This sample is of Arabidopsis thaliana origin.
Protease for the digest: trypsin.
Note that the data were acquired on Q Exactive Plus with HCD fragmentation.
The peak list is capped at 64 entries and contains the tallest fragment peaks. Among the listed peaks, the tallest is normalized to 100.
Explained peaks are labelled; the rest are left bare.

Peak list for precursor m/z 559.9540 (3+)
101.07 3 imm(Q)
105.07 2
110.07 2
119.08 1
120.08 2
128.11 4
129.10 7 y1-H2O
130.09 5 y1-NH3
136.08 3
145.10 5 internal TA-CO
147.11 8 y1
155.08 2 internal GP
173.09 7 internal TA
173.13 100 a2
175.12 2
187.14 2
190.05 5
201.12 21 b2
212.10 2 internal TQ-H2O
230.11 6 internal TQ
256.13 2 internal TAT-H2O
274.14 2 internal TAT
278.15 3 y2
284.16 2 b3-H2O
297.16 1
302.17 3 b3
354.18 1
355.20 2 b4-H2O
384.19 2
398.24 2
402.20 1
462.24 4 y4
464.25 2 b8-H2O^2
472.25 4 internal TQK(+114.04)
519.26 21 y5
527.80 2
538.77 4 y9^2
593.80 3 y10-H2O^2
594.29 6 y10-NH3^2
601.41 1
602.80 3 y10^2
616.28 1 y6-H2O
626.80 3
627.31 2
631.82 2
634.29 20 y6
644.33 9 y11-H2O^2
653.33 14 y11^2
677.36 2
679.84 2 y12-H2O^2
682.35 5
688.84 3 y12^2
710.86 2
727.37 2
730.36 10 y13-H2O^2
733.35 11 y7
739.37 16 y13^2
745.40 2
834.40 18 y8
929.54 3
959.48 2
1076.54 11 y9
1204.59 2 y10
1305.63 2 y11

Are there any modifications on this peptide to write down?
Yes. Mods: a diglycine remnant of ubiquitin on K7.

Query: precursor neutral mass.
The calculation (m/z − 1.00728) × 3 returns 1676.840 Da.

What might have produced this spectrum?
SITATQK(+114.04)TVDGPSMK
Confidence: 99%

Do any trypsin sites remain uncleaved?
Count: 0.

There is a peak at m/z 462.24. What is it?
The ion y4 accounts for m/z 462.24: the last 4 residues (PSMK), charge 1+.

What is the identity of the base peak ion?
Identity of m/z 173.13: a2 - the first 2 residues (SI), charge 1+, minus CO.